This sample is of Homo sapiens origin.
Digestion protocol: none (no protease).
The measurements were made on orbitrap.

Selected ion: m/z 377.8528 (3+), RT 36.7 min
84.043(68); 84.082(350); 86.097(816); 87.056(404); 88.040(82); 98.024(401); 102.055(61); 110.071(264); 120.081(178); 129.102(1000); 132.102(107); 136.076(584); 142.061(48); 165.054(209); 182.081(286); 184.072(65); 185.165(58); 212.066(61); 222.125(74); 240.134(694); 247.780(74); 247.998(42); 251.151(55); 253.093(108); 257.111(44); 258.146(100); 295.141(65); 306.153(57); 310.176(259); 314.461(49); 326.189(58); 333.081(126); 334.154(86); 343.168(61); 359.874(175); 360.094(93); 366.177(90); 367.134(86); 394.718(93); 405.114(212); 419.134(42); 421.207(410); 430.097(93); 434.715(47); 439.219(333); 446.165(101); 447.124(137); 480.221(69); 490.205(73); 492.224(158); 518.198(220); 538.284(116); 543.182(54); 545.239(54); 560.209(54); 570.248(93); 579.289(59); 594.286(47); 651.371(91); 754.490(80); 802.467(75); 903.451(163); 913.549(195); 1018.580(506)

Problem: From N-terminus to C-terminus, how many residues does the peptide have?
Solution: 9 residues.

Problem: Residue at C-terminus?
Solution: Y = tyrosine.

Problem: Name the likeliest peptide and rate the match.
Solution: NNDHLVEKY [99%]

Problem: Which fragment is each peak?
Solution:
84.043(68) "imm(E-H2O)"; 84.082(350) "imm(K-NH3)"; 86.097(816) "imm(L/I)"; 87.056(404) "a1"; 88.040(82) "imm(D)"; 98.024(401) "?"; 102.055(61) "imm(E)"; 110.071(264) "imm(H)"; 120.081(178) "?"; 129.102(1000) "?"; 132.102(107) "?"; 136.076(584) "imm(Y)"; 142.061(48) "?"; 165.054(209) "?"; 182.081(286) "y1"; 184.072(65) "?"; 185.165(58) "?"; 212.066(61) "b2-NH3"; 222.125(74) "?"; 240.134(694) "?"; 247.780(74) "?"; 247.998(42) "?"; 251.151(55) "?"; 253.093(108) "?"; 257.111(44) "?"; 258.146(100) "?"; 295.141(65) "?"; 306.153(57) "?"; 310.176(259) "y2"; 314.461(49) "?"; 326.189(58) "y5++"; 333.081(126) "?"; 334.154(86) "?"; 343.168(61) "?"; 359.874(175) "?"; 360.094(93) "?"; 366.177(90) "internal DHL"; 367.134(86) "internal NDH"; 394.718(93) "y6++"; 405.114(212) "?"; 419.134(42) "?"; 421.207(410) "y3-H2O"; 430.097(93) "?"; 434.715(47) "?"; 439.219(333) "y3"; 446.165(101) "?"; 447.124(137) "?"; 480.221(69) "internal NDHL"; 490.205(73) "?"; 492.224(158) "?"; 518.198(220) "?"; 538.284(116) "y4"; 543.182(54) "?"; 545.239(54) "?"; 560.209(54) "?"; 570.248(93) "?"; 579.289(59) "?"; 594.286(47) "?"; 651.371(91) "y5"; 754.490(80) "?"; 802.467(75) "?"; 903.451(163) "y7"; 913.549(195) "?"; 1018.580(506) "?"

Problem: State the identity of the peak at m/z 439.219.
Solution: m/z 439.219 is labelled y3, which refers to the last 3 residues (EKY), charge 1+.